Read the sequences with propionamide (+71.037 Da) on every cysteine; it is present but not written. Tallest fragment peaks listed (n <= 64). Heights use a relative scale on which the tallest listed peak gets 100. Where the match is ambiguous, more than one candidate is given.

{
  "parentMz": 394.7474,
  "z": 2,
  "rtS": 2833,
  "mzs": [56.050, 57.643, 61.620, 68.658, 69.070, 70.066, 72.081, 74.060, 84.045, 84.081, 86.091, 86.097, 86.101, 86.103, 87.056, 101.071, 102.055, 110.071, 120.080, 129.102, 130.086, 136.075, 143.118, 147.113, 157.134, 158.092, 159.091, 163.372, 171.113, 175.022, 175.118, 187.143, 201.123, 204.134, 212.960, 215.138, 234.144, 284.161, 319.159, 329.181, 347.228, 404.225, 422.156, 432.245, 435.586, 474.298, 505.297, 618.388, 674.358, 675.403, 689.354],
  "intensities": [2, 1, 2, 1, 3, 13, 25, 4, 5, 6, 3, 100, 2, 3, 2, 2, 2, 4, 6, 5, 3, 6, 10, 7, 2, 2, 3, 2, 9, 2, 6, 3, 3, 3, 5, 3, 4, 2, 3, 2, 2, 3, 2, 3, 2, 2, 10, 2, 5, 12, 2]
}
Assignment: LGISALSK
Est. probability: 50%
Close rivals: LGIASLSK (confidence 35%)
Peak identities (best match): 147.113 is y1+; 234.144 is y2+; 347.228 is y3+; 505.297 is y5+; 618.388 is y6+; 675.403 is y7+; 171.113 is b2+; 129.102 is y1-H2O+; 130.086 is y1-NH3+; 201.123 is y4-NH3++; 143.118 is a2+; 329.181 is internal GISA; 84.081 is Imm-K-NH3; 86.097 is Imm-L/I

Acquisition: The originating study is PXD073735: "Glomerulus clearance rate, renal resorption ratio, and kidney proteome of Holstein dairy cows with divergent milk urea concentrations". The sample under study is from Bos taurus. Experimental condition: strain: German Holstein; material: kidney cortex and medulla; medium: total mixed ration, 15% crude protein. Cleavage enzyme: trypsin. Data were collected on Q Exactive HF.